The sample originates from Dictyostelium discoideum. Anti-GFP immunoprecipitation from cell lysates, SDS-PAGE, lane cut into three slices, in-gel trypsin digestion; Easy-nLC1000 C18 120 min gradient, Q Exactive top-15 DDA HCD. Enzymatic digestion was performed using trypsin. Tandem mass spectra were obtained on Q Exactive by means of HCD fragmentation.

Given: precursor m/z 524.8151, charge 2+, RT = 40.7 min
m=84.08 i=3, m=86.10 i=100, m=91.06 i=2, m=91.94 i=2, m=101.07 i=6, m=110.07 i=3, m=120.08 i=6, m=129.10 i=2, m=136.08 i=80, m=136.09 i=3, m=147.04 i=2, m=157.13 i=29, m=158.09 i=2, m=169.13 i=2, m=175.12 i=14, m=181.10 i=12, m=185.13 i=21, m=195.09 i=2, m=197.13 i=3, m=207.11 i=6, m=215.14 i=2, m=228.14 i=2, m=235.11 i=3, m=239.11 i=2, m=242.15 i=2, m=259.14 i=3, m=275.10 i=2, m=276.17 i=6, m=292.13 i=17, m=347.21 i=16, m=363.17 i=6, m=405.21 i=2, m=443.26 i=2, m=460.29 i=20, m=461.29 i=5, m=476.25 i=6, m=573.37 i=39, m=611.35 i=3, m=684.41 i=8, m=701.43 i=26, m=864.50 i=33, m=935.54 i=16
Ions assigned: 175.12 -> y1, 276.17 -> y2, 347.21 -> y3, 460.29 -> y4, 573.37 -> y5, 701.43 -> y6, 864.50 -> y7, 935.54 -> y8, 185.13 -> b2, 476.25 -> b4, 158.09 -> y1-NH3, 259.14 -> y2-NH3, 443.26 -> y4-NH3, 684.41 -> b6-H2O, 157.13 -> a2, 207.11 -> internal-AY-CO, 235.11 -> internal-AY, 242.15 -> internal-QL, 292.13 -> internal-YQ, 363.17 -> internal-AYQ, 405.21 -> internal-YQL, 86.10 -> L/I immonium, 101.07 -> Q immonium, 136.08 -> Y immonium
Call: IAYQLLATR [secure, 99%]
Mods: none | Formula: C48H81N13O13 | Theoretical neutral mass: 1047.6077 Da | Matched intensity: 89% | Bond coverage: 8 of 8 | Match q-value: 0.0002 | Taxon: Dictyostelium discoideum | Neutral mass: 1047.616 Da | Stretches of unproven order: none